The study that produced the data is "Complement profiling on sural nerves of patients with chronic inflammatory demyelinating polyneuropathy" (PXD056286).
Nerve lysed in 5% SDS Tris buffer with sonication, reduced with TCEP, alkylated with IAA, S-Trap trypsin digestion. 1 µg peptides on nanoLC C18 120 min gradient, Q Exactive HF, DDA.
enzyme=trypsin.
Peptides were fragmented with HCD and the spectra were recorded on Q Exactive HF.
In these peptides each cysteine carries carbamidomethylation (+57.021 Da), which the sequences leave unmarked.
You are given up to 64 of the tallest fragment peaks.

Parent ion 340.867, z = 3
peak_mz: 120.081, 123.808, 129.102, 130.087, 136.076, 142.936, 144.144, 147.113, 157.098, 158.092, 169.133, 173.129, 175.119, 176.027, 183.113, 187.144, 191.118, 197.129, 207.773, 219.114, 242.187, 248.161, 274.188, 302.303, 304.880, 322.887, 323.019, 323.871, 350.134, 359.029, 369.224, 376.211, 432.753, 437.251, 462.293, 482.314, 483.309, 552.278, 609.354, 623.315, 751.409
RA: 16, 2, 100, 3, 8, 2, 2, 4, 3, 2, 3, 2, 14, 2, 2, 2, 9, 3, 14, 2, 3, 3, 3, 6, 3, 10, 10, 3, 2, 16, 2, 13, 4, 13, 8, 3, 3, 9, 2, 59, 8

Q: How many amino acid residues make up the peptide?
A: 9 residues in total.

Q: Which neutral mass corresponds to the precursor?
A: With 1.00728 as the proton mass, (m/z − 1.00728) × 3 = 1019.579 Da.

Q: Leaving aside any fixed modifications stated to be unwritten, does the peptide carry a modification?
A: Negative.

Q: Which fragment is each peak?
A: 175.119 = y1 +R, 274.188 = y2 +V, 437.251 = y3 +Y, 552.278 = y4 +D, 623.315 = y5 +A, 751.409 = y6 +K, 376.211 = y6^2, 432.753 = y7^2 +L, 157.098 = b2 +GV, 158.092 = y1-17, 129.102 = a2, 242.187 = a3, 350.134 = ADY internal, 136.076 = imm. Y

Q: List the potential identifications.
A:
#1 GVLKADYVR (secure, 99%)

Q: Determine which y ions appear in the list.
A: y1, y2, y3, y4, y5, y6 and y7.

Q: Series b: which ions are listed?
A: b2.

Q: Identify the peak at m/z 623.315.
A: The signal at m/z 623.315 corresponds to y5, namely the last 5 residues (ADYVR), charge 1+.